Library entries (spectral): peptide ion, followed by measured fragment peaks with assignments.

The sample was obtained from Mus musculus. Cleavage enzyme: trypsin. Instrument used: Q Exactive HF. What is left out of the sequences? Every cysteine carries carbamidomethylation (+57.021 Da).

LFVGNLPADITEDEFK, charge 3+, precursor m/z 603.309
120.081:666 immonium F;
129.102:160 y1-H2O;
130.087:93 y1-NH3;
133.061:137;
136.076:76;
141.102:179 int. PA-CO;
147.113:191 y1;
169.097:170 int. PA;
172.072:144 int. GN;
175.119:108;
187.144:78;
200.139:60;
201.123:202;
219.149:71;
231.097:98 int. TE;
233.165:769 a2;
245.077:134 int. ED;
261.159:481 b2;
268.092:61;
271.140:407 int. VGN;
276.171:61 y2-H2O;
284.124:779 int. PAD;
285.156:151 int. GNL;
286.103:142;
288.204:63;
294.181:414 y2;
313.154:68;
329.221:79;
339.203:74;
346.123:109 int. TED;
353.219:67;
356.229:160;
369.215:86;
374.120:60 int. EDE;
381.214:125;
384.223:143 int. VGNL;
397.207:156 int. LPAD;
399.187:69;
405.213:164 y3-H2O;
418.210:61 int. FVGN;
423.223:155 y3;
475.166:130 int. TEDE;
486.272:181;
503.296:78 a5;
514.267:147 b5-NH3;
528.282:178;
531.292:248 b5;
538.250:322 y4;
582.774:180 y10++;
599.356:208;
616.384:98 a6;
627.352:287 b6-NH3;
644.376:344 b6;
649.281:94 y5-H2O;
667.289:279 y5;
676.381:158;
725.464:102;
768.341:999 y6;
789.464:171;
881.424:227 y7;
927.489:93 b9;
996.451:353 y8;
1067.493:205 y9;
1164.539:389 y10
P(correct): 0.99

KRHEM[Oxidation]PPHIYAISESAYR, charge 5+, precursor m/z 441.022
102.055:632 immonium E;
110.071:78 immonium H;
120.081:999;
125.071:261;
127.624:66;
129.102:267;
130.050:80;
131.081:103 int. SA-CO;
136.075:989 immonium Y;
153.065:131;
159.076:88 int. SA;
175.119:630 y1;
183.149:236;
197.128:237;
199.071:197 int. SE-H2O;
214.645:142;
214.659:262;
214.678:69;
215.138:90;
217.081:71 int. SE;
225.123:101;
229.988:206;
235.107:595 int. YA;
243.133:85;
263.102:65;
268.092:63;
303.177:133;
317.183:204;
338.181:565 y2;
343.839:98 b8+++;
372.202:88;
381.533:237 b9+++;
397.682:131;
409.219:492 y3;
426.554:80;
435.889:217 b10+++;
446.272:72;
453.281:76;
459.567:404 b11+++;
475.224:254;
482.418:70;
483.255:68;
487.928:87;
496.250:607 y4;
501.258:98;
515.256:541 b8++;
520.269:78;
520.600:89;
539.794:73;
557.798:124;
571.797:269 b9++;
575.300:76;
607.282:186 y5-H2O;
616.376:98;
618.320:450;
622.294:519;
639.327:83;
653.327:266 b10++;
656.848:99;
670.312:231;
688.848:599 b11++;
745.388:106 b12++;
779.902:110 b13-H2O++
P(correct): 0.99